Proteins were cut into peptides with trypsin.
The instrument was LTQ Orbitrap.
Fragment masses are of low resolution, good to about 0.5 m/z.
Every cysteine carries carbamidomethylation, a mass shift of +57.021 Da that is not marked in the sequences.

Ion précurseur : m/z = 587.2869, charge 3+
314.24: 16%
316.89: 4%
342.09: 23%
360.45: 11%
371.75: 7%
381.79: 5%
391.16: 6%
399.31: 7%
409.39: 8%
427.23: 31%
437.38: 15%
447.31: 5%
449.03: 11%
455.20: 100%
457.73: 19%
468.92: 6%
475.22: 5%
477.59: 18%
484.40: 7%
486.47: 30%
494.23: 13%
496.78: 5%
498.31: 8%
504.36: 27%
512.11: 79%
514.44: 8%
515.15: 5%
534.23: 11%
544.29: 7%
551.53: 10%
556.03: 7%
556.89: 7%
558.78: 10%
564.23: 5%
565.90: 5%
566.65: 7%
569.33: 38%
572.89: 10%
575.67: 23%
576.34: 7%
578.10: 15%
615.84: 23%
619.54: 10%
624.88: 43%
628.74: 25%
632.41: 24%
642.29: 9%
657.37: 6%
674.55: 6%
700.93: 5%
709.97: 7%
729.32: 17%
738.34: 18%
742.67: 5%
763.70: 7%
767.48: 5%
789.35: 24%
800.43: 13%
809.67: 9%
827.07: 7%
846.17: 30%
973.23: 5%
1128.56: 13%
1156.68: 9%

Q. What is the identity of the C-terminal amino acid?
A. Arginine, R.

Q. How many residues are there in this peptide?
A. 20 residues.

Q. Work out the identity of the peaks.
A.
mz,ion
642.29,y(6)
457.73,y(9)++ +SGQ
486.47,y(10)++ +G
624.88,y(13)++ +GGY
709.97,y(15)++ +GL
738.34,y(16)++ +G
809.67,y(18)++ +AA
342.09,b(5)
399.31,b(6) +G
512.11,b(7) +L
569.33,b(8) +G
789.35,b(10) +GY
846.17,b(11) +G
558.78,y(11)-H2O++
800.43,y(18)-H2O++
494.23,b(7)-H2O
729.32,b(18)++ or y(16)-H2O++

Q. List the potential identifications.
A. AAAAGGLGGYGSGQQGPGQR, near certain, 99%

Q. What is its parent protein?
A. Major ampullate spidroin 2A variant 3 (MaSp2A3, A0A8X6QY56), residues 619 to 638.

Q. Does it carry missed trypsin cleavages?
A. Missed sites: 0.

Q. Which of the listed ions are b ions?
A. b5, b6, b7, b8, b10 and b11.

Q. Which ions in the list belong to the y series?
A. y6, y9, y10, y13, y15, y16 and y18.